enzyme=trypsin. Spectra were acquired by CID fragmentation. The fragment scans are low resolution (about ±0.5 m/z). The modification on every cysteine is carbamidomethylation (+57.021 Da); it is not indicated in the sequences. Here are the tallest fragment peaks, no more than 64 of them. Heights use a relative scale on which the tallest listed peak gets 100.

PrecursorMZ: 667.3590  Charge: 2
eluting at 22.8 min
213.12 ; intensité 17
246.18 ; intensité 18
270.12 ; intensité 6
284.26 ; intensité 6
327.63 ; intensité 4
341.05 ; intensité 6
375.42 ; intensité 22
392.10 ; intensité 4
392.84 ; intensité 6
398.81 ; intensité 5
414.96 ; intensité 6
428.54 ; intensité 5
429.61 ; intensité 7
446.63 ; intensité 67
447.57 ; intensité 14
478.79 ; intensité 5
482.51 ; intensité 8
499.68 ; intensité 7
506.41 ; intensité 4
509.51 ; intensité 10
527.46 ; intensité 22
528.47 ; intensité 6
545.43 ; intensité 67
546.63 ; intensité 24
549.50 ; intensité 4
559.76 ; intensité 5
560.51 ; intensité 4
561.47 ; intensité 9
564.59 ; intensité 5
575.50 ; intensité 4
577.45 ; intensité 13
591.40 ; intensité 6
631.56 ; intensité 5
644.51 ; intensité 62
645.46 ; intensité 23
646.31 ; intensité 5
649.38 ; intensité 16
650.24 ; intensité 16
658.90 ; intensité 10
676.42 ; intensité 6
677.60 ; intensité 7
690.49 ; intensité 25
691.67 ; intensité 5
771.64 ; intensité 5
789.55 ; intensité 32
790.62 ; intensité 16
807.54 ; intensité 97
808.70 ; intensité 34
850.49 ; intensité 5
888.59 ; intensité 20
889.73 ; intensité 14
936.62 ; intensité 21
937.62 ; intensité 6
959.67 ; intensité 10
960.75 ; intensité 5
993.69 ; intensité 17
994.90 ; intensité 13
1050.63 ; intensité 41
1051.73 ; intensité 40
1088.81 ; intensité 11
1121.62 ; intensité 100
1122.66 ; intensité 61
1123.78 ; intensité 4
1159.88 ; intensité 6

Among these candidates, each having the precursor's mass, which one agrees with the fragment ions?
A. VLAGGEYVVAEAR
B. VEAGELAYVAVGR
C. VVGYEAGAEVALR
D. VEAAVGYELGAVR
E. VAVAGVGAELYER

VLAGGEYVVAEAR, labeled A. Matched fragment ions of the b and y series: 21 for A, 1 for B, 2 for C, 6 for D and 5 for E.

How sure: 99%
Assignments:
| m/z | ion |
|---|---|
| 246.18 | y2+ |
| 375.42 | y3+ |
| 545.43 | y5+ |
| 644.51 | y6+ |
| 807.54 | y7+ |
| 936.62 | y8+ |
| 993.69 | y9+ |
| 1050.63 | y10+ |
| 1121.62 | y11+ |
| 561.47 | y11++ |
| 284.26 | b3+ |
| 527.46 | b6+ |
| 690.49 | b7+ |
| 789.55 | b8+ |
| 888.59 | b9+ |
| 959.67 | b10+ |
| 1088.81 | b11+ |
| 1159.88 | b12+ |
| 771.64 | b8-H2O+ |
| 645.46 | y6+ iso1 |
| 691.67 | b7+ iso1 |
| 790.62 | b8+ iso1 |
| 808.70 | y7+ iso1 |
| 889.73 | b9+ iso1 |
| 937.62 | y8+ iso1 |
| 960.75 | b10+ iso1 |
| 1122.66 | y11+ iso1 |